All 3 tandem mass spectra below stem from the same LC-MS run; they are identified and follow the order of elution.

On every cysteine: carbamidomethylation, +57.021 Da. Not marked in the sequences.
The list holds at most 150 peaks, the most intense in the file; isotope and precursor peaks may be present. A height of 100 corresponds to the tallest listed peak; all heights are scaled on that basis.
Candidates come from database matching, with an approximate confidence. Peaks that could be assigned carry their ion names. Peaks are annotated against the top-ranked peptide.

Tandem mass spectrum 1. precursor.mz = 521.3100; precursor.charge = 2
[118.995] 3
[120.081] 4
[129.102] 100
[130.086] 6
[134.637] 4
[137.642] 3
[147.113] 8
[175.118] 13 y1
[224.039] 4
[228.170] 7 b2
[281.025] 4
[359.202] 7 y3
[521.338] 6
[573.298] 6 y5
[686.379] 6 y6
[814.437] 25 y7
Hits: {"VKQIVDSPR": "90%"}
Modified residues: none | Precursor mass error: +7.3 ppm | Bond coverage: 5 of 8 | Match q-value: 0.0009 | Precursor neutral mass: 1040.605 Da

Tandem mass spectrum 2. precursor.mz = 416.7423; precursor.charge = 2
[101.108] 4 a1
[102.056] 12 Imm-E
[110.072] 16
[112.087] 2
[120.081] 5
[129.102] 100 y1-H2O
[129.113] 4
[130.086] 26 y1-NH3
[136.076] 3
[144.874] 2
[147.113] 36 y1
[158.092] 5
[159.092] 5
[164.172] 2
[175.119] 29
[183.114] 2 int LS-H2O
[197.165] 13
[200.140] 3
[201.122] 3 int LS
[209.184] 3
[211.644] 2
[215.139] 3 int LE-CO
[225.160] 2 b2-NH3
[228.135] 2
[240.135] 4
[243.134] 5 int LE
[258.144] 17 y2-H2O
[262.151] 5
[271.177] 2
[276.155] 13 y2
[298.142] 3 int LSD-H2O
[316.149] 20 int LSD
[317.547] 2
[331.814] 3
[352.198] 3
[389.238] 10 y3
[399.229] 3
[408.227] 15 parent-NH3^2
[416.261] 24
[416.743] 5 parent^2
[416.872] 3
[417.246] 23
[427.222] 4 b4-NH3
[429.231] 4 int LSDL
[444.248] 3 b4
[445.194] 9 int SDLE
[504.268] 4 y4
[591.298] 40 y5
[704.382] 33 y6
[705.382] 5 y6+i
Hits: {"KLSDLEK": "99%"}
Modified residues: none | Precursor mass error: -0.2 ppm | Bond coverage: 6 of 6 | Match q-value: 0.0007 | Precursor neutral mass: 831.470 Da

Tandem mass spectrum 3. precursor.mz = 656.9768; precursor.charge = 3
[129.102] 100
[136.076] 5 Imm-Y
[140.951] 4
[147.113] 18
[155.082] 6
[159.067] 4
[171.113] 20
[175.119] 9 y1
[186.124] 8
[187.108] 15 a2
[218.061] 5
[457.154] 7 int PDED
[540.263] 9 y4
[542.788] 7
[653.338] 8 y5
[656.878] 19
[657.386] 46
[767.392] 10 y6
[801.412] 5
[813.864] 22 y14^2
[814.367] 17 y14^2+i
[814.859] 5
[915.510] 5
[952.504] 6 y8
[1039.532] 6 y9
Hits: {"DVKPDEDMSGKNIAMYR": "90%"}
Modified residues: none | Precursor mass error: +0.2 ppm | Bond coverage: 7 of 16 | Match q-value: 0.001 | Precursor neutral mass: 1967.909 Da

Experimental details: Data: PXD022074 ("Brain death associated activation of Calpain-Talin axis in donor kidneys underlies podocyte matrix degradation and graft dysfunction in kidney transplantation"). The sample derives from Homo sapiens. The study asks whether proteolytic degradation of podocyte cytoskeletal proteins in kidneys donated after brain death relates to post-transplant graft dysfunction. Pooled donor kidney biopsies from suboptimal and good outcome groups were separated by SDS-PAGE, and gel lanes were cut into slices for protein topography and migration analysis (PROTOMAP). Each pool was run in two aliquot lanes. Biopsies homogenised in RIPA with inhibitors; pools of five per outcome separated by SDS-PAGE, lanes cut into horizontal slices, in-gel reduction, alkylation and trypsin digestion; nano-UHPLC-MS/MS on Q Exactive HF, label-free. Experimental condition: run type: fraction series; material: kidney cortex biopsy, pooled; fraction: gel slice 05. Digestion: trypsin. The instrument in this experiment was Q Exactive HF.